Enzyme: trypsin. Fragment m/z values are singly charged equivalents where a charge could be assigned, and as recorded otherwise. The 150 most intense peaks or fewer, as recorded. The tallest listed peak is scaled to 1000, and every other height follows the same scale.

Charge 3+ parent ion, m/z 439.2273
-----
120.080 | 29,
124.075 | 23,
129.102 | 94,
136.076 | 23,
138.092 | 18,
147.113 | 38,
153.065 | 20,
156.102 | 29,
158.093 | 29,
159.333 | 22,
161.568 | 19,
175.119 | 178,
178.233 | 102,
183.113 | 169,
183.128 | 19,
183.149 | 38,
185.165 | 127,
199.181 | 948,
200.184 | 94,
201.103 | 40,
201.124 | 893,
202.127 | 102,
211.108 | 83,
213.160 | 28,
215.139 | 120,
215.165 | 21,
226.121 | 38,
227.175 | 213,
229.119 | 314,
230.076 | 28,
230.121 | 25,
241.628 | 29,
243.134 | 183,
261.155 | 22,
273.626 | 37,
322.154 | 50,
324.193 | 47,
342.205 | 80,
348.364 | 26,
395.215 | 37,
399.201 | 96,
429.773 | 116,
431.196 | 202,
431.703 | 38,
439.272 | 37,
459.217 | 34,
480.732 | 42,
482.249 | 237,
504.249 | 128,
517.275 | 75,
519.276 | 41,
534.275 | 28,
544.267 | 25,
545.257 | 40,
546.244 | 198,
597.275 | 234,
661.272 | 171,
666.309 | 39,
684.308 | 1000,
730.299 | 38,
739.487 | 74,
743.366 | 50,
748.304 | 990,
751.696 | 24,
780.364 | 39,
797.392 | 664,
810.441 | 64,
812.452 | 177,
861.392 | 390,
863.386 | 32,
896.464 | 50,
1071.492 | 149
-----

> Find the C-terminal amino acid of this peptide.
The residue is arginine (R).

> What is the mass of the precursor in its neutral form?
Take the m/z, subtract 1.00728, multiply what remains by 3, and you get 1314.660 Da.

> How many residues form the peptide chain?
Peptide length = 11 residues.

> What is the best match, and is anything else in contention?
LIEVLSDSHM[+15.9949]R [0.99]

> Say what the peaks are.
175.12 (y1), 322.15 (y2), 459.22 (y3), 546.24 (y4), 273.63 (y4^2+), 661.27 (y5), 748.30 (y6), 861.39 (y7), 431.20 (y7^2+), 480.73 (y8^2+), 545.26 (y9^2+), 227.18 (b2), 158.09 (y1-NH3), 153.07 (y2-NH3^2+), 395.22 (y3-CH4SO), 482.25 (y4-CH4SO), 241.63 (y4-CH4SO^2+), 597.28 (y5-CH4SO), 684.31 (y6-CH4SO), 730.30 (y6-H2O), 797.39 (y7-CH4SO), 399.20 (y7-CH4SO^2+), 896.46 (y8-CH4SO), 1071.49 (y9-H2O), 199.18 (a2), 324.19 (int(IEV-H2O)), 342.21 (int(IEV)), 200.18 (a2 isotope)

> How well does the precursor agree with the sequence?
The deviation from the calculated m/z of 439.2273 is -0.1 ppm.

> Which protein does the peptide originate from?
LOW QUALITY PROTEIN: eIF-2-alpha kinase activator GCN1 (LOC118266886, A0A9R0EI93, Spodoptera frugiperda), residues 1532 to 1542; number of other genes with the same peptide: 2.